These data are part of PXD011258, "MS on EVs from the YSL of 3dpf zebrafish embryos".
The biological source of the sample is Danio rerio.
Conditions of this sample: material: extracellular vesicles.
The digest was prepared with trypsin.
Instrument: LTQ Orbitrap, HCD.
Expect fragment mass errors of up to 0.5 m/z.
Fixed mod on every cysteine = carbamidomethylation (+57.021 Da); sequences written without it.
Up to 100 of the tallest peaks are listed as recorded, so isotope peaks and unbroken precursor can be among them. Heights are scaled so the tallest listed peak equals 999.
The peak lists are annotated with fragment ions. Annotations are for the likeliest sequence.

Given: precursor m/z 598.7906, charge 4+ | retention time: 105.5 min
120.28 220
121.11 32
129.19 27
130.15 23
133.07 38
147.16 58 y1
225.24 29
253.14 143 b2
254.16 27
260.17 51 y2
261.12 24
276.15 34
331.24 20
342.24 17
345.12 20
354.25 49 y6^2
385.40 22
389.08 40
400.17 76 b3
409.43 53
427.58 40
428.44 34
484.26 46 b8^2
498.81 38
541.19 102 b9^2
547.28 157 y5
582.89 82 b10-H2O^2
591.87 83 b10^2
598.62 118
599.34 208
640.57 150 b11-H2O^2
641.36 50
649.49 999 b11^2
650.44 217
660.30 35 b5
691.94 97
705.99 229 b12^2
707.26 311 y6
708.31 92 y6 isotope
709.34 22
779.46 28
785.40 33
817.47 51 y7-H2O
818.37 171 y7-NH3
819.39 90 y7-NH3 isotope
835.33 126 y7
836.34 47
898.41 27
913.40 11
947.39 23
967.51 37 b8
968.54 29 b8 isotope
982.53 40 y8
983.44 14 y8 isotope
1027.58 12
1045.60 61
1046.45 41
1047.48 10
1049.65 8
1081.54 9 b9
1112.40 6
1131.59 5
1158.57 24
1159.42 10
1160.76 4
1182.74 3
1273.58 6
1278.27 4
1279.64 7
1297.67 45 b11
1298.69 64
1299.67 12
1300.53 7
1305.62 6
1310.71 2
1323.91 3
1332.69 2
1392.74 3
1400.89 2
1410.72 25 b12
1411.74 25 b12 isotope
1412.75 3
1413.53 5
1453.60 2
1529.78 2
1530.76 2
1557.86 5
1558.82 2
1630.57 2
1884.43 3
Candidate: DHFLFHGINTDLFQCGTELK - 99%
Molecular formula: C108H158N28O32S | Theoretical neutral mass: 2391.1318 Da | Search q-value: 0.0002 | Protein's organism: Danio rerio | Order not fixed by the main ion series: D1-H2, L4-F5, H6-I8, G16-E18